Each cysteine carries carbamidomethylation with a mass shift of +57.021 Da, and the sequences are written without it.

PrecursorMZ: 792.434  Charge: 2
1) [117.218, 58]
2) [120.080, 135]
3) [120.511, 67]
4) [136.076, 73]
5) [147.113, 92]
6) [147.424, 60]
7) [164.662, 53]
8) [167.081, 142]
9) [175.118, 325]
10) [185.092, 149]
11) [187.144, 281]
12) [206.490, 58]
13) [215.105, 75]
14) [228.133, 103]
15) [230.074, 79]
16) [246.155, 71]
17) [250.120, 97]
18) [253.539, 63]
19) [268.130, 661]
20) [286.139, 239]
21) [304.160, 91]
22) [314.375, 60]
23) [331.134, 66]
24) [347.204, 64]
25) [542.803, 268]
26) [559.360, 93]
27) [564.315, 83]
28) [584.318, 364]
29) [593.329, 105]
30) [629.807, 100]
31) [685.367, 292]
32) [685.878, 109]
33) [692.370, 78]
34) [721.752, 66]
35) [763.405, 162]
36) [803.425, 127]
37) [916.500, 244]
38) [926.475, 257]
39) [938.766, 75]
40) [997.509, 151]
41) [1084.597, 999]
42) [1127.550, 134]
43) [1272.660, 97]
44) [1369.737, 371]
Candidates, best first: {"ITPSTPALEDIVATR": 0.99}
Modified residues: none
Monoisotopic mass: 1582.8566 Da
Share of listed intensity explained: 66%
Bonds covered: 9 of 14
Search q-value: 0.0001
From protein: SD-repeat containing protein B domain-containing protein (TRIADDRAFT_56039, B3RTT4)
Observed mass: 1582.853 Da
Order not fixed by the main ion series: I1-T2, P6-A7, E9-D10, I11-V12, A13-T14
Fragment ions:
1) [117.218, 58] (none)
2) [120.080, 135] (none)
3) [120.511, 67] (none)
4) [136.076, 73] (none)
5) [147.113, 92] (none)
6) [147.424, 60] (none)
7) [164.662, 53] (none)
8) [167.081, 142] (int(PS-H2O))
9) [175.118, 325] (y1)
10) [185.092, 149] (int(PS))
11) [187.144, 281] (a2)
12) [206.490, 58] (none)
13) [215.105, 75] (none)
14) [228.133, 103] (none)
15) [230.074, 79] (none)
16) [246.155, 71] (none)
17) [250.120, 97] (none)
18) [253.539, 63] (none)
19) [268.130, 661] (int(TPS-H2O))
20) [286.139, 239] (int(TPS))
21) [304.160, 91] (none)
22) [314.375, 60] (none)
23) [331.134, 66] (none)
24) [347.204, 64] (y3)
25) [542.803, 268] (y10 2+)
26) [559.360, 93] (y5)
27) [564.315, 83] (none)
28) [584.318, 364] (y11-H2O 2+)
29) [593.329, 105] (y11 2+)
30) [629.807, 100] (none)
31) [685.367, 292] (y13 2+)
32) [685.878, 109] (none)
33) [692.370, 78] (none)
34) [721.752, 66] (none)
35) [763.405, 162] (none)
36) [803.425, 127] (y7)
37) [916.500, 244] (y8)
38) [926.475, 257] (none)
39) [938.766, 75] (none)
40) [997.509, 151] (none)
41) [1084.597, 999] (y10)
42) [1127.550, 134] (none)
43) [1272.660, 97] (y12)
44) [1369.737, 371] (y13)
Probable second peptide in the scan: GGLNDEAYAQFLER (2+), giving 228.13 -> b3; 304.16 -> y2; 564.32 -> y4; 692.37 -> y5; 763.41 -> y6; 926.48 -> y7; 997.51 -> y8

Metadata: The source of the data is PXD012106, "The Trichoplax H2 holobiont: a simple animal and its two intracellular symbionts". Source organism: Trichoplax sp. H2. The sample: material: whole animals. Proteolysis: trypsin. Instrument = Q Exactive; fragmentation = HCD.